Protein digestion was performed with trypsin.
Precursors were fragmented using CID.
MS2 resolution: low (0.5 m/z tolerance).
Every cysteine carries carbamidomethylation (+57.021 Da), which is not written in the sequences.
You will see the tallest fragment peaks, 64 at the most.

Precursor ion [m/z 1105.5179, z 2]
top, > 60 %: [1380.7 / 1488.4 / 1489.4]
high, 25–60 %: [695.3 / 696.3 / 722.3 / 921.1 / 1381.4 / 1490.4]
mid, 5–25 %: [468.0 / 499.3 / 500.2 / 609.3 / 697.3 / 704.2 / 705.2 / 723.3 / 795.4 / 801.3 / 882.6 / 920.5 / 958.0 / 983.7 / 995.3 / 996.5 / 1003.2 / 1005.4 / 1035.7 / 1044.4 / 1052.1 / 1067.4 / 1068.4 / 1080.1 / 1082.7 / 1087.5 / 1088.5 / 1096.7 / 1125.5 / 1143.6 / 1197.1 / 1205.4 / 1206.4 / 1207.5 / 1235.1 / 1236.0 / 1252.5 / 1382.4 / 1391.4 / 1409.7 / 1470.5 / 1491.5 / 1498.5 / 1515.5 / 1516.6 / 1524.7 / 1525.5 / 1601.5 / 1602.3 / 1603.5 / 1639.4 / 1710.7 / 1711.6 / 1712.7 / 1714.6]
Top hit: APIAQQLPGESDSDFADFSSK [fairly high]
Elemental formula: C96H144N24O36 | Order taken from the database: A1-Q6, G9-E10, S11-D12, S13-D14, F15-D17, F18-K21
Assigned peaks:
1488.4	y_14
722.3	b_7
920.5	y_17-H2O²⁺
1712.7	y_16-NH3
723.3	b_7 M+1
1003.2	y_9
705.2	b_7-NH3
1711.6	y_16-H2O
1391.4	y_13
1205.4	y_11
1005.4	b_10
1601.5	y_15
609.3	b_6
468.0	y_4
704.2	b_7-H2O
1409.7	b_14
1714.6	a_17
1470.5	y_14-H2O